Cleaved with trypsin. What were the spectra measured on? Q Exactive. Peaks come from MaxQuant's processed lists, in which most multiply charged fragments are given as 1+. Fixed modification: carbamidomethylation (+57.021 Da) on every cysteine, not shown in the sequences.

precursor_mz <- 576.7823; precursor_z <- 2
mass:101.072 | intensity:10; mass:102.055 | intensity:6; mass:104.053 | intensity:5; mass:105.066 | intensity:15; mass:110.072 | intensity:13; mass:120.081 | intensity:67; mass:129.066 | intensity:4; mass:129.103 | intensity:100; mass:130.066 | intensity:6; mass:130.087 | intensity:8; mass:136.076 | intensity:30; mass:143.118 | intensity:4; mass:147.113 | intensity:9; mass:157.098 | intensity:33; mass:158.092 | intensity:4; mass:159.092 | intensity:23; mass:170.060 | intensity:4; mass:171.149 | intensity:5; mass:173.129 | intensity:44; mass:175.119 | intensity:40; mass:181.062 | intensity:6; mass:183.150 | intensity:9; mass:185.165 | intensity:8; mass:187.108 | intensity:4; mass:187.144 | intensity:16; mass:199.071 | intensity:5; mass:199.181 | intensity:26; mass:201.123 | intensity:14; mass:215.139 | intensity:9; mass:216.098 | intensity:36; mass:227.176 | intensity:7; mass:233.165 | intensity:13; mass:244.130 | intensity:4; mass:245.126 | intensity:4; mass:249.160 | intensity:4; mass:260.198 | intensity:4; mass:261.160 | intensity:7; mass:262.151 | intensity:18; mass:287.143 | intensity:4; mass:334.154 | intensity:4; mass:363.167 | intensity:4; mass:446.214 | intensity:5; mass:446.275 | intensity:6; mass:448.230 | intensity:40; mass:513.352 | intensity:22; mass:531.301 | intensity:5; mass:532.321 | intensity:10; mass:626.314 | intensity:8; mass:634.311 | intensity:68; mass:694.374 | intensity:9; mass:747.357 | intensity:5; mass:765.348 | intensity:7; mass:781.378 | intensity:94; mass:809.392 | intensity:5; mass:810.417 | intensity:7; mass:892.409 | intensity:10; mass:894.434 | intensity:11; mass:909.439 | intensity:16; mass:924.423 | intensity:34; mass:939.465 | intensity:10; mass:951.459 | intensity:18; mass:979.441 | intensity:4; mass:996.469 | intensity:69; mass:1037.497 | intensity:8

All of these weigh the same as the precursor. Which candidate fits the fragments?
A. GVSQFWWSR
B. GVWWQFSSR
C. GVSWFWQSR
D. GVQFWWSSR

GVSQFWWSR, candidate A. For the b and y ions, the match counts are 9 for A, 4 for B, 6 for C and 4 for D.

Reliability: 99%
Fragment ions:
101.072	imm(Q)
120.081	imm(F)
129.103	a2
157.098	b2
158.092	y1-NH3
159.092	imm(W)
175.119	y1
187.108	int. VS
216.098	int. SQ
244.130	b3
245.126	y2-NH3
262.151	y2
334.154	int. FW
363.167	int. SQF
446.214	y6-H2O^2
448.230	y3
634.311	y4
781.378	y5
892.409	y6-NH3
909.439	y6
979.441	y7-NH3
996.469	y7